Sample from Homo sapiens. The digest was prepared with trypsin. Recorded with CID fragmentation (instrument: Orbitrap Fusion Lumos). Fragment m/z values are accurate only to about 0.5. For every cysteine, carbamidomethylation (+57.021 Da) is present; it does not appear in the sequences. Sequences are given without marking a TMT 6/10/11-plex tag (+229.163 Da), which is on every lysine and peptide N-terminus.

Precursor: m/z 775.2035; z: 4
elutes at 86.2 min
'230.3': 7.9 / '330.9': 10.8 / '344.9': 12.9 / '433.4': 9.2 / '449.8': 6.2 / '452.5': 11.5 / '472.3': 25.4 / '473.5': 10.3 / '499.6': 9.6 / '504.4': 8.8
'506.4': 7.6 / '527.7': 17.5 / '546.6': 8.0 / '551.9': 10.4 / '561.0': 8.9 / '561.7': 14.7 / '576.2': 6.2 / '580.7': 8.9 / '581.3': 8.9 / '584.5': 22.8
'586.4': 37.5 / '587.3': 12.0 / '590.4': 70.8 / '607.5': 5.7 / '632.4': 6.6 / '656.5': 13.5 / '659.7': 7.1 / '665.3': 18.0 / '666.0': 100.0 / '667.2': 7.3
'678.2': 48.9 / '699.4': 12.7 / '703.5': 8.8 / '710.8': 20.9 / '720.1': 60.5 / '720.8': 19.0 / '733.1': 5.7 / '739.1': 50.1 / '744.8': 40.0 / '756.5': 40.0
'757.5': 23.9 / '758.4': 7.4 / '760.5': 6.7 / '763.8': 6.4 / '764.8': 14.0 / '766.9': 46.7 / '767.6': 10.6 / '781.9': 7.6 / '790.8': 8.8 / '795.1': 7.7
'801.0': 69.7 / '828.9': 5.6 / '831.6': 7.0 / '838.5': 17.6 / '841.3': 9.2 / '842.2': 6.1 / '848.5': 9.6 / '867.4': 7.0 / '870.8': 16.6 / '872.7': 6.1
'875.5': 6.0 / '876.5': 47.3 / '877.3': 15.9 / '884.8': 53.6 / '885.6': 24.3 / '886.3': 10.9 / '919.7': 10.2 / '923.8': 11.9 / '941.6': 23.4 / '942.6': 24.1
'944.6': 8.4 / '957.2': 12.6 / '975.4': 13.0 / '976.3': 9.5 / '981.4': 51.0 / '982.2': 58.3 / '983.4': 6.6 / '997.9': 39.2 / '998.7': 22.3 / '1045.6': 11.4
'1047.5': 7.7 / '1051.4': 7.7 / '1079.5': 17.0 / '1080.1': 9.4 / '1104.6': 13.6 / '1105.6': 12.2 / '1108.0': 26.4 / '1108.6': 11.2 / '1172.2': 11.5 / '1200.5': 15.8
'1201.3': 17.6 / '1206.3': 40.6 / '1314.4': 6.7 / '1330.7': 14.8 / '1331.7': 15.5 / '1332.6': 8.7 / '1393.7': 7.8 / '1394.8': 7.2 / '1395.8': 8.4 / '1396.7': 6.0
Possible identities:
* TKPIVKPQTSPEYGQGINPISR | 99%
PTMs: only the fixed ones
Precursor mass error: -1.8 ppm
Bond coverage: 14 of 21
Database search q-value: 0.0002
From protein: Double-stranded RNA-binding protein Staufen homolog 1 (STAU1, O95793)
Residues: 269-290
Observed mass: 3096.785 Da
Interpreted peaks: b2(2+) 344.9 | b4(2+) 449.8 | y4 472.3 | y4 isotope 473.5 | b5(2+) 499.6 | y5 586.4 | y5 isotope 587.3 | y12(2+) 666.0 | b6(2+) 678.2 | y6 699.4 | b13(3+) 720.1 | b14(3+) 739.1 | y7 756.5 | y7 isotope 757.5 | b3-H2O 767.6 | b8(2+) 790.8 | b16(3+) 801.0 | b9(2+) 841.3 | y16(2+) 872.7 | b18(3+) 876.5 | b10(2+) 884.8 | y9 941.6 | b12(2+) 997.9 | y17(2+) 1051.4 | b13(2+) 1079.5 | y10 1104.6 | b14(2+) 1108.0 | b16(2+) 1200.5 | y12 1330.7 | y12 isotope 1331.7